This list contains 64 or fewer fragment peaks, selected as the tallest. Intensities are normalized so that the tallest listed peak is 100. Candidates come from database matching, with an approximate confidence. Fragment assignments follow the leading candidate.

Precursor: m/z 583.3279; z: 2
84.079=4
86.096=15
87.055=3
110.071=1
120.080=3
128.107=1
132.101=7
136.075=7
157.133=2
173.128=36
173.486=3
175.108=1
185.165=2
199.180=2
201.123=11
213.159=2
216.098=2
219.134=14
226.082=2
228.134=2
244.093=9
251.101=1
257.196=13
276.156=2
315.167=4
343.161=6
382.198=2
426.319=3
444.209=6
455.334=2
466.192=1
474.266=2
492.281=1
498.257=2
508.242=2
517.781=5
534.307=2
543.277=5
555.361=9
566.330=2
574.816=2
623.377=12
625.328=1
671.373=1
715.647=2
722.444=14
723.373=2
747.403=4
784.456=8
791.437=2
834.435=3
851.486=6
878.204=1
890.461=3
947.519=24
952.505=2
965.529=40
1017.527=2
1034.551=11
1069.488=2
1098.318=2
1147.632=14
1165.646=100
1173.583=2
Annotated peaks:
132.101,y1 +L
219.134,y2 +S
382.198,y3 +Y
623.377,y5 +KI
722.444,y6 +V
851.486,y7 +E
965.529,y8 +N
201.123,b2 +SL
315.167,b3 +N
444.209,b4 +E
543.277,b5 +V
671.373,b6 +K
784.456,b7 +I
947.519,b8 +Y
474.266,b8 2+
1034.551,b9 +S
517.781,b9 2+
1017.527,b9-NH3
173.128,a2
574.816,prec-NH3 2+
1165.646,prec
216.098,internal NE-CO
226.082,internal NE-H2O
228.134,internal LN
244.093,internal NE
251.101,internal YS
343.161,internal NEV
492.281,internal KIYS
86.096,L/I immonium
87.055,N immonium
136.075,Y immonium
Rank 1: SLNEVKIYSL
How sure: firm, 99%
Modified residues: none | Calculated monoisotopic mass: 1164.6390 Da | Precursor mass error: +1.9 ppm | Matched intensity: 79% | Backbone bonds with an ion: 8 of 9 | Precursor neutral mass: 1164.641 Da

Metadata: Origin (species): Homo sapiens. The sample: run type: fraction series; strain: SK-N-MC expressing HLA-A*02:01; material: cells; health: Ewing sarcoma; treatment: untreated; extract: HLA class I peptides (bb7.2 immunoprecipitation); fraction: 4. Keep in mind that nobody digested this sample with a protease before measuring it. For these measurements the instrument was Orbitrap Fusion.